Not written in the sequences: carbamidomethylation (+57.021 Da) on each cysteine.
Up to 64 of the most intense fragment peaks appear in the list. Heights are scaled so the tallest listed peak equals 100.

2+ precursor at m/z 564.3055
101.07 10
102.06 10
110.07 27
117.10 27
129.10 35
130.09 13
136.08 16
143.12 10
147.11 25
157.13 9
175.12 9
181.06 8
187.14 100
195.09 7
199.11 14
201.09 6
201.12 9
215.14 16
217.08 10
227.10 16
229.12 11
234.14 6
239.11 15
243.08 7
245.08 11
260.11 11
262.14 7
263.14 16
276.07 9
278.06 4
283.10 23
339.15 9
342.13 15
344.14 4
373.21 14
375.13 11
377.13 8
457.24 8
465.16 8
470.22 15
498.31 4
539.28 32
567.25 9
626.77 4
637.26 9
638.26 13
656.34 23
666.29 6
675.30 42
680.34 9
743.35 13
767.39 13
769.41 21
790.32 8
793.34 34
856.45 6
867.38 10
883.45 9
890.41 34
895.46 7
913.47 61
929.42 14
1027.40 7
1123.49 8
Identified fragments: 147.11 (y1 +K) | 234.14 (y2 +S) | 656.34 (y6) | 769.41 (y7 +I) | 856.45 (y8 +S) | 913.47 (y9 +G) | 457.24 (y9(2+)) | 215.14 (b2 +TI) | 129.10 (y1-H2O) | 130.09 (y1-NH3) | 895.46 (y9-H2O) | 187.14 (a2) | 110.07 (H immonium)
Proposed peptide: TIGSIGHDLSK [near certain, 99%]
PTMs: none
Chemical formula: C48H82N14O17
Error: -1.6 ppm
Intensity explained: 35%
Bonds covered: 6 of 10
Protein: Pyridoxal phosphate homeostasis protein (PROSC, A0A8V0Z0W5)
Residues: 237-247
Cleavage: one end was not made by the enzyme
Residues whose order the peaks leave open: T1-I2, G6-L9

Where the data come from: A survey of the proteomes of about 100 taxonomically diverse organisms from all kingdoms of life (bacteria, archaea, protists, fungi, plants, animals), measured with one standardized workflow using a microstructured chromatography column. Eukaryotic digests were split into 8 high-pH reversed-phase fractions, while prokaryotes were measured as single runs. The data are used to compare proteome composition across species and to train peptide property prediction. Conditions of this sample: organism: Gallus gallus; fraction: high-pH fraction 7. The proteins had been digested by trypsin. Mass spectrometer: Q Exactive. Fragmentation method: HCD.